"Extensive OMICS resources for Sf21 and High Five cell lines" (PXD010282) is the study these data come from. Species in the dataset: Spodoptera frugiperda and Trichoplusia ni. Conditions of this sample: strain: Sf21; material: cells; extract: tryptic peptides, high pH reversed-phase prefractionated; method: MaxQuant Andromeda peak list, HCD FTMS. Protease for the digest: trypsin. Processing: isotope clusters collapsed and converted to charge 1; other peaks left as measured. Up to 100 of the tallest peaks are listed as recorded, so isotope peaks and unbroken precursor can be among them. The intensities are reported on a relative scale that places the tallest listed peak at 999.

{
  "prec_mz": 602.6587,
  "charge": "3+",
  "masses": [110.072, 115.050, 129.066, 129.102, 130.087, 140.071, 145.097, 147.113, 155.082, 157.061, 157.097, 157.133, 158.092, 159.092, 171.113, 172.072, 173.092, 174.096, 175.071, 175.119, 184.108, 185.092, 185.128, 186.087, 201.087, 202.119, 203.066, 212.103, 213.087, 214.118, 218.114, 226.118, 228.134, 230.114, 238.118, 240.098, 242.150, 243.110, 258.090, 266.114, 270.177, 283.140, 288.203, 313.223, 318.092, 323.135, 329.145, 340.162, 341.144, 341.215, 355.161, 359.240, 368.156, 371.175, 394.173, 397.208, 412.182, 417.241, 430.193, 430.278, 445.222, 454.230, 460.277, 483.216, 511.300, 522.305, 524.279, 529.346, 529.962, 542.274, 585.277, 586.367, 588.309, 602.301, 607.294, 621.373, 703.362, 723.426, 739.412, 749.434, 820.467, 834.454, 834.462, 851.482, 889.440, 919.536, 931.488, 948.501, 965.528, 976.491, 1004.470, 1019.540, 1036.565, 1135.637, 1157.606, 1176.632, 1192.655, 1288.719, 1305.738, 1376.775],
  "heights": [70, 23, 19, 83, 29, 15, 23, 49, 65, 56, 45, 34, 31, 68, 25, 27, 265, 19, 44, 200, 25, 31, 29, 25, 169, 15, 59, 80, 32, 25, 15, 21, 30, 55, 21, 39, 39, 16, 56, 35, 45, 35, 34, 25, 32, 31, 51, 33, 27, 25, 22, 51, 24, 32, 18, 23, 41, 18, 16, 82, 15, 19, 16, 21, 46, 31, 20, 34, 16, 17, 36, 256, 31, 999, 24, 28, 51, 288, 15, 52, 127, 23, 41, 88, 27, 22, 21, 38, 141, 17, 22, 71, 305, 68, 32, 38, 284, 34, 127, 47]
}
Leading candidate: AEQTALGVANQHGVAALR
Chance of being right: 99%
Modifications: none
Molecular formula: C76H128N26O25
Precursor error: -0.1 ppm
Matched intensity: 53%
Precursor neutral mass: 1804.954 Da
Order not fixed by the main ion series: A1-E2
Ions assigned: H immonium 110.07 | internal GV-CO 129.10 | internal GV 157.10 | internal AL-CO 157.13 | y1-NH3 158.09 | internal LG 171.11 | a2 173.09 | a2 isotope 174.10 | y1 175.12 | internal AL 185.13 | internal AN 186.09 | b2 201.09 | internal QT-CO 202.12 | internal QT-H2O 212.10 | internal GVA 228.13 | internal QT 230.11 | internal ALG 242.15 | internal NQ 243.11 | y2 288.20 | b3 329.15 | y3 359.24 | b4-H2O 412.18 | b4 430.19 | y4 430.28 | b5-H2O 483.22 | y5 529.35 | y6 586.37 | y7 723.43 | y15++ 739.41 | y8-NH3 834.45 | y8 851.48 | y9-NH3 948.50 | y9 965.53 | y10-NH3 1019.54 | y10 1036.57 | y11 1135.64 | y12 1192.66 | y13-NH3 1288.72 | y13 1305.74 | y14 1376.78